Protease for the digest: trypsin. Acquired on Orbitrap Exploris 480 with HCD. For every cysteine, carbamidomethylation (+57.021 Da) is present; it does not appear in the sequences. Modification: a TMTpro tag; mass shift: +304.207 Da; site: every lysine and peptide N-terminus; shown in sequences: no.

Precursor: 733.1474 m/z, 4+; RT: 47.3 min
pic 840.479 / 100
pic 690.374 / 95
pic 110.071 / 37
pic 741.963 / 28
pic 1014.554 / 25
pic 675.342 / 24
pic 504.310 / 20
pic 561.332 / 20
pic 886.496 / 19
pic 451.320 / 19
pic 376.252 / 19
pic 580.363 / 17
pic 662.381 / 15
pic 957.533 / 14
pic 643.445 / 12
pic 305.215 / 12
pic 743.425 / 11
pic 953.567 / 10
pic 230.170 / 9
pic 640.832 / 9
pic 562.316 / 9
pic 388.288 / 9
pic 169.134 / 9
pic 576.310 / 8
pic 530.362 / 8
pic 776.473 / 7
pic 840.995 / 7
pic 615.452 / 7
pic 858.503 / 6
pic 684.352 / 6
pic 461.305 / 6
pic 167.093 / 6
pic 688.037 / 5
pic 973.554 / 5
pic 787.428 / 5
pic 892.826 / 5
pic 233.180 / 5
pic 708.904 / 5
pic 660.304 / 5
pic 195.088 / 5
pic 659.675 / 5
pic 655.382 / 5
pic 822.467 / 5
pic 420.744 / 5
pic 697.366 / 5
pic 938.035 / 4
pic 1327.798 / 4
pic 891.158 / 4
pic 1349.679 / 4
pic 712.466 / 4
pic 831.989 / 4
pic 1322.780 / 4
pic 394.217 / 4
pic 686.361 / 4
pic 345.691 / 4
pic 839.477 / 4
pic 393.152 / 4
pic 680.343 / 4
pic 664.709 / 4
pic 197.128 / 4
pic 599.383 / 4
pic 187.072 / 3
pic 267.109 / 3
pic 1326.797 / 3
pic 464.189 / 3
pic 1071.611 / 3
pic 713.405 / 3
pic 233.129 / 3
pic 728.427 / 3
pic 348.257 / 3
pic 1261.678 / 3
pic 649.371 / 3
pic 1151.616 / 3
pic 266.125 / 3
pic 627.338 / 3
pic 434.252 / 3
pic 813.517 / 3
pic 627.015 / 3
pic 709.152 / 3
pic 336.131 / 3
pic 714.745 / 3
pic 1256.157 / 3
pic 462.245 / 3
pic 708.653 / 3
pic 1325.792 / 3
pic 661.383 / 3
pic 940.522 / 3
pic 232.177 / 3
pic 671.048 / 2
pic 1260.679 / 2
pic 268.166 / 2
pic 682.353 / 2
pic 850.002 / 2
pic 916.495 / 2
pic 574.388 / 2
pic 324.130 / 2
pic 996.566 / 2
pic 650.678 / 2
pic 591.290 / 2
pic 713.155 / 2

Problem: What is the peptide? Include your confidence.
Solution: AQGEPVAGHES[+79.9663]PKIPYEK
Posterior probability: 99%

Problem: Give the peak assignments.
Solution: Imm-H (110.07), int. GH-CO (167.09), int. PV-CO (169.13), int. GE (187.07), int. GH (195.09), int. PV (197.13), int. AGH (266.13), int. HE (267.11), int. PVA (268.17), whole tag (305.22), int. GHE (324.13), a1 (348.26), b1 (376.25), y4 2+ (420.74), y1 (451.32), int. PVAGH (462.25), b2 (504.31), int. PK (530.36), b3 (561.33), b9 2+ (576.31), y2 (580.36), int. PVAGHE (591.29), b10 2+ (640.83), int. PKI (643.45), b13 3+ (659.68), a4 (662.38), b11-H3PO4 2+ (675.34), b4 (690.37), b14 3+ (697.37), precursor-H3PO4 4+ (708.65), precursor-H3PO4 4+ isotope (708.90), precursor-H3PO4 4+ 2nd isotope (709.15), y7 2+ (741.96), y3 (743.43), y8-H3PO4 2+ (776.47), b5 (787.43), y4-H2O (822.47), y4 (840.48), y9-H3PO4 2+ (841.00), a6 (858.50), b6 (886.50), y11-H3PO4 2+ (938.04), y5 (953.57), b7 (957.53), y12-H3PO4 2+ (973.55), b14-H3PO4 2+ (996.57), b8 (1014.55), y14-H3PO4 2+ (1071.61), b9 (1151.62), b11-H3PO4 (1349.68)